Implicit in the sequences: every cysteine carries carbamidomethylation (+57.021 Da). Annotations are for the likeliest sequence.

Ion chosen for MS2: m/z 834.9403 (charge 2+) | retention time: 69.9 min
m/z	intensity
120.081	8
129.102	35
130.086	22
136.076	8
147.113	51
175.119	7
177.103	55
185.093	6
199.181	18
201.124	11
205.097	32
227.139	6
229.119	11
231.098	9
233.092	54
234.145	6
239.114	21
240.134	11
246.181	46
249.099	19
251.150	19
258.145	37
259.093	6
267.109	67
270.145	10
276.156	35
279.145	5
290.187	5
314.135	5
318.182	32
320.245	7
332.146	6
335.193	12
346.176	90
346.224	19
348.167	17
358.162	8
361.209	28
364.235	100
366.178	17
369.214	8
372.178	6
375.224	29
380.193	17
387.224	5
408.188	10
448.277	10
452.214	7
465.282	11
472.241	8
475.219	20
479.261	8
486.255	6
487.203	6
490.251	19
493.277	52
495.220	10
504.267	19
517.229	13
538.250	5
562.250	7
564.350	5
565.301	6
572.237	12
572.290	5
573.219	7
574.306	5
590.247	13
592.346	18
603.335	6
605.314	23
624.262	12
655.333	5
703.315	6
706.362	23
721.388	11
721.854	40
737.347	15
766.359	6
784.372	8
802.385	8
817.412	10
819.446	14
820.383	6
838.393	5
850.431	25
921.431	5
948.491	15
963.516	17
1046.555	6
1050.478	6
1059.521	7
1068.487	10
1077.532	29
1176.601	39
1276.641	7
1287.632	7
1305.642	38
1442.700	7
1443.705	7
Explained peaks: 364.24 [b3] | 267.11 [internal HE] | 493.28 [b4] | 147.11 [y1] | 721.85 [y12²⁺] | 1176.60 [y10] | 1305.64 [y11] | 258.15 [y2-H2O] | 276.16 [y2] | 129.10 [y1-H2O] | 1077.53 [y9] | 375.22 [y3] | 850.43 [b7] | 706.36 [y6] | 605.31 [y5] | 130.09 [y1-NH3] | 239.11 [internal HE-CO] | 504.27 [y4] | 249.10 [internal HE-H2O] | 346.22 [b3-H2O] | 251.15 [internal LH] | 592.35 [b5] | 199.18 [a2] | 366.18 [internal HEV] | 963.52 [b8] | 348.17 [internal HEV-H2O] | 380.19 [internal LHE] | 948.49 [y8] | 819.45 [y7] | 229.12 [internal EV] | 465.28 [a4] | 201.12 [internal EV-CO] | 721.39 [b6] | 495.22 [internal HEVQ[Deamidated]] | 231.10 [internal TE] | 358.16 [internal EVQ[Deamidated]] | 479.26 [internal LHEV] | 1276.64 [b11-H2O] | 1443.71 [y12 isotope] | 1287.63 [y11-H2O] | 1059.52 [y9-H2O] | 1442.70 [y12] | 1046.56 [b9-H2O] | 487.20 [internal EVQ[Deamidated]E] | 259.09 [internal Q[Deamidated]E] | 486.26 [y4-H2O] | 372.18 [internal Q[Deamidated]EL] | 332.15 [internal TTE] | 574.31 [b10-H2O²⁺] | 564.35 [a5] | 314.14 [internal TTE-H2O]
Candidate: LLHEVQ[Deamidated]ELTTEVEK
Probability: 99%
Runners-up: none
PTMs: deamidation on Q6
Elemental formula: C73H121N17O27
Calculated mass: 1667.8618 Da
Intensity explained: 60%
Bonds covered: 12 of 13
Precursor neutral mass: 1667.866 Da
Order taken from the database: none

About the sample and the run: The sample under study is from Homo sapiens. Recorded for this sample: clinical group: histologically normal; time: fetal; material: brain; extract: basic reversed-phase peptide fractionation; method: basic reversed-phase fractionation, LTQ Orbitrap Elite; fraction: 14. The protein sample was treated with trypsin for digestion. Peptides were fragmented with HCD.